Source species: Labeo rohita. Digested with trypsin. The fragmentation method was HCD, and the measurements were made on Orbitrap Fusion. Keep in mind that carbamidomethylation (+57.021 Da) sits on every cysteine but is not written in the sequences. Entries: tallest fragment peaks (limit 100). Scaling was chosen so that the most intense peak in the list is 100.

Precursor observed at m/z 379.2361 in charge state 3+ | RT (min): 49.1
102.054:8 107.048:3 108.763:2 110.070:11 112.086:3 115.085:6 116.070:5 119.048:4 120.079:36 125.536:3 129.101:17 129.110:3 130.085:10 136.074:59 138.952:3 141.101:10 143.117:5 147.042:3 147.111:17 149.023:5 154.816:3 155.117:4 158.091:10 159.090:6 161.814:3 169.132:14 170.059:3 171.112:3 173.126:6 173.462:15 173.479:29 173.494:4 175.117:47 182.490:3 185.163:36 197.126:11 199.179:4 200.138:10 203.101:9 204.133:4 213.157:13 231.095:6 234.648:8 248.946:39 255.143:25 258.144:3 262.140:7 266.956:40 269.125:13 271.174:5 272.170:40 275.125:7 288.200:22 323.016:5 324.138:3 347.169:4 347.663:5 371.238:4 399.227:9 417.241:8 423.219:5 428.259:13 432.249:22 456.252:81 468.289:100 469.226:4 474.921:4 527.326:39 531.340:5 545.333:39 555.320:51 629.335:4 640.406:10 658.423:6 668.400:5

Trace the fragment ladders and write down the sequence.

The neutral mass calculated from the precursor m/z 379.2361 and charge 3+ is 1134.686 Da.

We read the y series from the C-terminus, starting from water plus a proton (19.018):
y1 175.117: +156.099 = R
y2 272.170: +97.053 = P
y3 371.238: +99.068 = V
y4 468.289: +97.051 = P
The gap from the last y ion to the whole peptide (MH+) is 667.40, which corresponds to unidentified residues

Here is the b series, read from the N-terminus and starting from a proton (1.007):
b 456.252: +455.245 = unidentified residues
b 555.320: +99.068 = V
b 668.400: +113.080 = L/I

Partial sequence: <455.245>VLPVPR. I and L are not distinguished.

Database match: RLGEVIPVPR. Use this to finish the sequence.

The gap of 455.245 is RLGE, calculated 455.249.
The peptide's calculated mass is 1134.687 Da.

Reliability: 99%
Assigned peaks: [(102.054, "Imm-E"), (112.086, "Imm-R-NH3"), (129.110, "a1"), (158.091, "y1-NH3"), (175.117, "y1"), (234.648, "y4 2+"), (255.143, "y2-NH3"), (272.170, "y2"), (371.238, "y3"), (428.259, "a4"), (456.252, "b4"), (468.289, "y4"), (527.326, "a5"), (555.320, "b5"), (640.406, "a6"), (668.400, "b6")]